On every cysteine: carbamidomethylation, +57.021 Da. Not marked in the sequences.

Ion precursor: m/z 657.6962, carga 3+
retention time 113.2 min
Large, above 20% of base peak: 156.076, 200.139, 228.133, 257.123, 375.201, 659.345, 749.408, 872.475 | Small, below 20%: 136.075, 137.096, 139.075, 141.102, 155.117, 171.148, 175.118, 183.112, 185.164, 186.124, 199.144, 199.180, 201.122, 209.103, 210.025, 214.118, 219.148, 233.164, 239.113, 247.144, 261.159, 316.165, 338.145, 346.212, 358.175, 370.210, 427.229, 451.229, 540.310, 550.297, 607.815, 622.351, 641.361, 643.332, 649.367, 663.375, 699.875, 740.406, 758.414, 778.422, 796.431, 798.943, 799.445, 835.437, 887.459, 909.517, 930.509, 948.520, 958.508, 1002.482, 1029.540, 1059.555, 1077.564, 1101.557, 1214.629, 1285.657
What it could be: {"NLFVVLAHEIGHTLGLTH": "99%"}
Modified residues: none
Bond coverage: 16 of 17
Species: Homo sapiens
Peak annotations: 156.08 y1, 171.15 int(VV-CO), 199.14 int(VV), 200.14 a2, 209.10 int(AH), 214.12 y4²⁺, 219.15 int(FV-CO), 228.13 b2, 233.16 int(LF-CO), 239.11 y2-H2O, 247.14 int(FV), 257.12 y2, 261.16 int(LF), 338.15 int(AHE), 346.21 int(FVV), 358.18 b3-NH3, 370.21 y3, 375.20 b3, 427.23 y4, 451.23 int(LAHE), 540.31 y5, 607.82 y11²⁺, 641.36 y6, 643.33 y12²⁺, 699.88 y13²⁺, 740.41 y14-H2O²⁺, 749.41 y14²⁺, 778.42 y7, 798.94 y15²⁺, 799.45 y15²⁺ M+1, 835.44 y8, 872.48 y16²⁺, 930.51 y9-H2O, 948.52 y9, 1059.56 y10-H2O, 1077.56 y10, 1214.63 y11, 1285.66 y12

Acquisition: Sample from Homo sapiens. Recorded for this sample: material: lung tissue; clinical group: lung adenocarcinoma tumor; method: nanoLC-MS/MS, Q Exactive Plus, data-dependent, label-free. MS/MS fragmentation: HCD.